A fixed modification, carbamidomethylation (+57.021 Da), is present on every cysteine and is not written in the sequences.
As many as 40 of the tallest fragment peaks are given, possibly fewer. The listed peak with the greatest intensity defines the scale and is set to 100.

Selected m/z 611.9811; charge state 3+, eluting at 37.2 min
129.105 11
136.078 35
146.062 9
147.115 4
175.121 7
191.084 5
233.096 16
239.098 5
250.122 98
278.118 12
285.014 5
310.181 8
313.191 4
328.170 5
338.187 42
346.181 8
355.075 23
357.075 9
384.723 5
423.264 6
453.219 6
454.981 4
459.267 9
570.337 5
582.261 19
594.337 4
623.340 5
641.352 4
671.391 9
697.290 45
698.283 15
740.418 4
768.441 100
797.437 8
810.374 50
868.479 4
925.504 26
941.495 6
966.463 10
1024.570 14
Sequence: KHFIDVGAGVIDEDYR - 0.99
PTMs: none
Formula: C82H124N22O26
Precursor error: +8.6 ppm
Explained intensity: 42%
Bonds covered: 11 of 15
Species: Homo sapiens
Matched peaks: 136.078 [immonium Y], 175.121 [y1], 338.187 [y2], 453.219 [y3], 582.261 [y4], 623.340 [b5-H2O], 641.352 [b5], 697.290 [y5], 740.418 [b6], 797.437 [b7], 810.374 [y6], 868.479 [b8], 925.504 [b9], 966.463 [y8], 1024.570 [b10]

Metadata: The sample is from Homo sapiens. Fragmentation: HCD.